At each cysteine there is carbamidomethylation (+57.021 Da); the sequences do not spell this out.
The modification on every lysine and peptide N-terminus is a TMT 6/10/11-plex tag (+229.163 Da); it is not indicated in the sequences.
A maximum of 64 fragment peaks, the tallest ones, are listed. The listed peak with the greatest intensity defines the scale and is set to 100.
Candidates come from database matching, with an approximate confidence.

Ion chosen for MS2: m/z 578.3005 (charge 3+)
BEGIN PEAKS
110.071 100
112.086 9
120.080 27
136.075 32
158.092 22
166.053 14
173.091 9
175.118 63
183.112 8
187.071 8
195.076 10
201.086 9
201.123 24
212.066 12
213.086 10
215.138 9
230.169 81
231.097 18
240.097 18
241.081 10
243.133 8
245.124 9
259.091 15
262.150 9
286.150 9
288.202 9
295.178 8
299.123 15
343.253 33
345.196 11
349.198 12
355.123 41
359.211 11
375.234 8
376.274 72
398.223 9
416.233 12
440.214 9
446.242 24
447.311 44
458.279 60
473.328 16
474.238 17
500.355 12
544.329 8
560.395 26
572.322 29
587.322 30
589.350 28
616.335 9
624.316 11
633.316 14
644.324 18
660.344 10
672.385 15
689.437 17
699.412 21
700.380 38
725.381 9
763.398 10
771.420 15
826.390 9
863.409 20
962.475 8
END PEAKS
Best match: LDNQAVTEEELSR
Match confidence: 0.99
Modified residues: only the fixed ones
Formula: C69[13C]4H122N19[15N]O28
Protein: Cilia- and flagella-associated protein 410 (CFAP410, O43822)
Protein positions: 121-133
Measured neutral mass: 1731.880 Da
Order not fixed by the main ion series: T7-E8
Peak identities:
175.12  y1 +R
262.15  y2 +S
375.23  y3 +L
633.32  y5 +EE
863.41  y7 +TE
962.48  y8 +V
343.25  b1 +L
458.28  b2 +D
572.32  b3 +N
700.38  b4 +Q
771.42  b5 +A
158.09  y1-NH3
245.12  y2-NH3
544.33  a3
672.39  a4
112.09  imm R-NH3
230.17  tag ion

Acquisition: The biological source of the sample is Homo sapiens. Conditions of this sample: strain: KKU-055; material: biliary tract cancer cells; extract: whole proteome. Digested with trypsin. Acquisition instrument: Q Exactive.